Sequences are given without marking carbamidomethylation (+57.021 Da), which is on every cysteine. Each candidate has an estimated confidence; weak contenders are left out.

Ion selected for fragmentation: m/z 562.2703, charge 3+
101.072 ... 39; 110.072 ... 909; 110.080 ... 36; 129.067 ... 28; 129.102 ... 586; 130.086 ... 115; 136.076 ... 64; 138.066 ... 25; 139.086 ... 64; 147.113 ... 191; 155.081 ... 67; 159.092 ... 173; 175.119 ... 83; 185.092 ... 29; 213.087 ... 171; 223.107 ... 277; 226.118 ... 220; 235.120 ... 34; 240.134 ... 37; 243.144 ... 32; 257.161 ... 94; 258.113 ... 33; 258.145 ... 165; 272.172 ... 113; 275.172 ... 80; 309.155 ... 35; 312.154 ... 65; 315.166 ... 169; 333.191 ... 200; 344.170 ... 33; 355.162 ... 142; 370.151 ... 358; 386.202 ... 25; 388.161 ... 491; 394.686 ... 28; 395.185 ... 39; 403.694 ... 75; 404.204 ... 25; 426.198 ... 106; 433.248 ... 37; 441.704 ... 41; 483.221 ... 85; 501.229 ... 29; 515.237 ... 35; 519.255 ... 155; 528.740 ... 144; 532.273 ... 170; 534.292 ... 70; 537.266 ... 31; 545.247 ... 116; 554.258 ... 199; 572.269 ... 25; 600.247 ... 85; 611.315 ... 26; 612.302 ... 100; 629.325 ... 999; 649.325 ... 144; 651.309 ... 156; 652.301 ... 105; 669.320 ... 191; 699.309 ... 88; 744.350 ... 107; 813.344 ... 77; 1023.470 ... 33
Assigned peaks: 147.113: y1, 275.172: y2, 532.273: y5, 629.325: y6, 315.166: y6++, 744.350: y7, 649.325: y12++, 388.161: b3, 600.247: b5, 699.309: b6, 813.344: b7, 528.740: b9++, 129.102: y1-H2O, 130.086: y1-NH3, 257.161: y2-H2O, 258.145: y2-NH3, 386.202: y3-H2O, 611.315: y6-H2O, 612.302: y6-NH3, 370.151: b3-H2O, 223.107: a2, 129.067: int GA, 155.081: int PG, 185.092: int PD-CO, 213.087: int PD, 226.118: int PGA, 235.120: int HP, 243.144: int NK, 312.154: int PDV, 355.162: int PGAE, 426.198: int PDVN, 483.221: int PGAEQ, 669.320: int PDVNKD, 101.072: imm(Q), 110.072: imm(H), 136.076: imm(Y)
Putative peptide: SYHPDVNKDPGAEQK
Reliability: confident
Mods: none | Calculated monoisotopic mass: 1683.7853 Da | Mass error: +2.3 ppm | Intensity explained: 77% | Cleavages seen: 9 of 14 | Neutral mass: 1683.789 Da | Order taken from the database: S1-H3, P4-D5, G11-E13

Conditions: Enzyme: trypsin. Spectra were acquired on Q Exactive.